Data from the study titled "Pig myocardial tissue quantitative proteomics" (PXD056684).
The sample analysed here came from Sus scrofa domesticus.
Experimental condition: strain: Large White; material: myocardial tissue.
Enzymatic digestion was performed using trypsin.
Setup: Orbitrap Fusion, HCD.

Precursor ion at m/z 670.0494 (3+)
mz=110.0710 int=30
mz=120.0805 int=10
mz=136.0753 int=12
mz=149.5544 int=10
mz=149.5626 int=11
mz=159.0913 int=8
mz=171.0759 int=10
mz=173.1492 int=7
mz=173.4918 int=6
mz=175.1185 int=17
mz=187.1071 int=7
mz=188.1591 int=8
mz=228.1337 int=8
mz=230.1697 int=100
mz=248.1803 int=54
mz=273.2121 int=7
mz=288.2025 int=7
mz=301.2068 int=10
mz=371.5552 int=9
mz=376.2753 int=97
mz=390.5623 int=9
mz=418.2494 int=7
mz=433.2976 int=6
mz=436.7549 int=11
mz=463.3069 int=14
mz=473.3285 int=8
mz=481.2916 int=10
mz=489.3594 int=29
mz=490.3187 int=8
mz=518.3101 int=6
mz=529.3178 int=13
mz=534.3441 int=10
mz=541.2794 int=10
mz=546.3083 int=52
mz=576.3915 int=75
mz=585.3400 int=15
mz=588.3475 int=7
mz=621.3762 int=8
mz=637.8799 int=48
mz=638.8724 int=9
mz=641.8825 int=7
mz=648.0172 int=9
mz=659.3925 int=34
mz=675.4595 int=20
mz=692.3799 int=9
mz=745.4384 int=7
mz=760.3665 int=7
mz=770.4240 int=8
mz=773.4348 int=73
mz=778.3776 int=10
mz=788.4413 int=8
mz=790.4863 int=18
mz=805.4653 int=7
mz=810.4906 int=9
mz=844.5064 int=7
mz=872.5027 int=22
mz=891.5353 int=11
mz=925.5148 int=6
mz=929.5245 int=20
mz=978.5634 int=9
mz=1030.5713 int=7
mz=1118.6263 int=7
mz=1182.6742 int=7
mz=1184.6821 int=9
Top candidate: (tmt)-TSQLNVGTSTDVSLK(tmt)
Match probability: 99%
Mods: a TMT 6/10/11-plex tag on the N-terminus and a TMT 6/10/11-plex tag on K15
Calculated mass: 2007.1254 Da
Error: +0.5 ppm
Matched intensity: 55%
Bonds covered: 13 of 14
Measured neutral mass: 2007.126 Da
Fragment matches: internal-VS (187.11) | internal-LN (228.13) | cleaved tag (230.17) | y1 (376.28) | b2 (418.25) | y2 (489.36) | a3 (518.31) | b3 (546.31) | y3 (576.39) | b4 (659.39) | y4 (675.46) | a5 (745.44) | b5 (773.43) | y5 (790.49) | a6 (844.51) | b6 (872.50) | y6 (891.54) | b7 (929.52) | y7 (978.56) | b8 (1030.57) | y9-H2O (1118.63)